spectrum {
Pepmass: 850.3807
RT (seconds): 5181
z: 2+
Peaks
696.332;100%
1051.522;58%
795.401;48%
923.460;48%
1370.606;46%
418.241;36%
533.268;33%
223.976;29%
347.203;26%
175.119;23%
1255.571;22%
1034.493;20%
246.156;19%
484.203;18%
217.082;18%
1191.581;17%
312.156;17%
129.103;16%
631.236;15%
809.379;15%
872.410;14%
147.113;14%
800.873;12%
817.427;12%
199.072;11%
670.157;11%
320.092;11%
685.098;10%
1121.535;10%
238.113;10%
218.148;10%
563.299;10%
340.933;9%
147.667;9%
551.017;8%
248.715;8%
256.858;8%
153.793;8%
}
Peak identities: 175.119 is y1 +R, 246.156 is y2 +A, 347.203 is y3 +T, 418.241 is y4 +A, 533.268 is y5 +D, 696.332 is y6 +Y, 795.401 is y7 +V, 923.460 is y8 +Q, 1051.522 is y9 +Q, 1255.571 is y11 +GM(+15.99), 1370.606 is y12 +D, 217.082 is b2 +ES, 1034.493 is y9-NH3, 1191.581 is y11-CH4SO, 199.072 is b2-H2O, 312.156 is b3-H2O, 484.203 is b5-H2O, 631.236 is b6-H2O, 320.092 is internal DGM(+15.99)
Peptide candidates:
1. ESIDGM(+15.99)QQVYDATAR, probability 0.99
Calculated monoisotopic mass: 1698.7519 Da
Error: -3.0 ppm
Intensity explained: 72%
Cleavages seen: 12 of 14
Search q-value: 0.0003
Protein match: Muscle-specific protein 300 kDa, isoform G (Msp300, M9MRJ4)
Location: 375-389
Taxon: Drosophila melanogaster
Neutral mass: 1698.747 Da

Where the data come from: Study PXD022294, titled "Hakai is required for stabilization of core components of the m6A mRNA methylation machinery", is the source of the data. The sample material stems from Drosophila melanogaster. The digesting enzyme was trypsin. Instrument used: Q Exactive Plus. Fragmentation used: HCD.